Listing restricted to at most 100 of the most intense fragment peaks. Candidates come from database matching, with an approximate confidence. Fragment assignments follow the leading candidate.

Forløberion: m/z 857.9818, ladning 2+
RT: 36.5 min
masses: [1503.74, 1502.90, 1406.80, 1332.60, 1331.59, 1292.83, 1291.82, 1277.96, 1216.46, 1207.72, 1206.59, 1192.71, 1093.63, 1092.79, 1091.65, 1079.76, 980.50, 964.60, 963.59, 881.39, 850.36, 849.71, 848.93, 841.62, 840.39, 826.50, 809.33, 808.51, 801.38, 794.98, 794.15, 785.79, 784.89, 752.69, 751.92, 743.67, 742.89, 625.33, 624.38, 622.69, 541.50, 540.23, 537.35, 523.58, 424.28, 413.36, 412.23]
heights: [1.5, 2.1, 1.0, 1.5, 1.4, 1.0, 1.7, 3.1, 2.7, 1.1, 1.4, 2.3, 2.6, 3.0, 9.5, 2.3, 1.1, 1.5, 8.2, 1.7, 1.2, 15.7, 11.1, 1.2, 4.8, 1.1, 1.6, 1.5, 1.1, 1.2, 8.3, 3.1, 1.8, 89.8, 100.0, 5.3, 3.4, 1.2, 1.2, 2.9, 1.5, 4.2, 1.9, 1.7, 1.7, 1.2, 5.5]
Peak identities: y5 622.69, y14++ 751.92, p-H2O++ 848.93, y8 963.59, y8 M+1 964.60, y9 1091.65, y9 M+1 1092.79, b12 1192.71, y11 1277.96, y14 1502.90, y14 M+1 1503.74
Peptide matches:
- VIPGAADKPMIVVNYK [95%]
Calculated mass: 1713.9488 Da
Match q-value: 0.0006

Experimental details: Recorded for this sample: organism: Glycine max. Enzyme used for proteolysis: trypsin. Note that the instrument was LTQ Orbitrap. Fragment masses are of low resolution, good to about 0.5 m/z.